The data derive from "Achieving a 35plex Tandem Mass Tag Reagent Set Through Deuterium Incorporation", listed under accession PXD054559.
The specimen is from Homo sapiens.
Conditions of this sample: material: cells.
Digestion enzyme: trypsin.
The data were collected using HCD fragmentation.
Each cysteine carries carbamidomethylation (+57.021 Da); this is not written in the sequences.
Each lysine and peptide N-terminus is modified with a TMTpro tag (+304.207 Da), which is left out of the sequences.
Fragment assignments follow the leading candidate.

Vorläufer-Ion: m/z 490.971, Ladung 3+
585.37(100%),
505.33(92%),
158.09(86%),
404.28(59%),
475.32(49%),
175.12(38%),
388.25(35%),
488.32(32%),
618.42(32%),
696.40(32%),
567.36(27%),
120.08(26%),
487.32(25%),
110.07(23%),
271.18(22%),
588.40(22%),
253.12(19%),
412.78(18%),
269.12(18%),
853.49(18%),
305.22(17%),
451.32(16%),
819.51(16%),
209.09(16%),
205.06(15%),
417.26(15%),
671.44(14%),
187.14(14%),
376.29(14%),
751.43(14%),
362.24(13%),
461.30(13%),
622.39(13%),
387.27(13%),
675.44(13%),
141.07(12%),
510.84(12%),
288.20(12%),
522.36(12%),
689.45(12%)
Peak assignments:
y1: 175.12
y2: 288.20
y3: 387.27
y4: 488.32
y5: 585.37
y8: 853.49
b1: 404.28
b2: 505.33
b3: 618.42
b4: 675.44
y1-NH3: 158.09
y2-NH3: 271.18
y5-H2O: 567.36
y6-NH3: 696.40
b2-H2O: 487.32
a1: 376.29
internal GT[-18.0106]: 141.07
internal GT[-18.0106]Q: 269.12
cleaved tag: 305.22
ID: VTLGT[-18.0106]QPTVLR (prob. 90%)
Modified residues: dehydration on T5; Monoisotopic mass: 1469.8891 Da; Bonds covered: 9 of 10; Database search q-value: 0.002; Residues whose order the peaks leave open: T5-Q6